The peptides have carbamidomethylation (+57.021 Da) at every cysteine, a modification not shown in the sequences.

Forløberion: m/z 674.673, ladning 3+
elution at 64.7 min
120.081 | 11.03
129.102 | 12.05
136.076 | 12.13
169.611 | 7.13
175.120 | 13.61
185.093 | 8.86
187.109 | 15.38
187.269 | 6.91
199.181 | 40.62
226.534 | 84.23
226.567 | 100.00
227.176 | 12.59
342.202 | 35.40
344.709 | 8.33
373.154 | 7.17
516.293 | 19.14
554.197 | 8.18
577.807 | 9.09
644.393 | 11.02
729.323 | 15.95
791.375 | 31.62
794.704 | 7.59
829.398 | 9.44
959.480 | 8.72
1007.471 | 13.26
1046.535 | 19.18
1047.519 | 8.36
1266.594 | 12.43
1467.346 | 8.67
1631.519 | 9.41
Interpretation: LIDVPSMGYSAEDKPFPR [99%]
Calculated mass: 2020.9928 Da
Intensity explained: 43%
Cleavages seen: 9 of 17
Measured neutral mass: 2020.997 Da
Fragment annotation:
120.081 | 11.03 (imm(F))
129.102 | 12.05 (unknown)
136.076 | 12.13 (imm(Y))
169.611 | 7.13 (unknown)
175.120 | 13.61 (y1)
185.093 | 8.86 (internal PS)
187.109 | 15.38 (unknown)
187.269 | 6.91 (unknown)
199.181 | 40.62 (a2)
226.534 | 84.23 (unknown)
226.567 | 100.00 (unknown)
227.176 | 12.59 (b2)
342.202 | 35.40 (b3)
344.709 | 8.33 (unknown)
373.154 | 7.17 (internal PSMG)
516.293 | 19.14 (y4)
554.197 | 8.18 (unknown)
577.807 | 9.09 (unknown)
644.393 | 11.02 (y5)
729.323 | 15.95 (unknown)
791.375 | 31.62 (y14^2)
794.704 | 7.59 (unknown)
829.398 | 9.44 (unknown)
959.480 | 8.72 (y8)
1007.471 | 13.26 (unknown)
1046.535 | 19.18 (y9)
1047.519 | 8.36 (unknown)
1266.594 | 12.43 (y11)
1467.346 | 8.67 (unknown)
1631.519 | 9.41 (unknown)

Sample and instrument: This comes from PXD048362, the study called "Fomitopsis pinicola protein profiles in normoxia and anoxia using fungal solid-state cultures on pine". The biological source of the sample is Fomitopsis pinicola. Digestion enzyme: trypsin. Instrument: Orbitrap Exploris 480.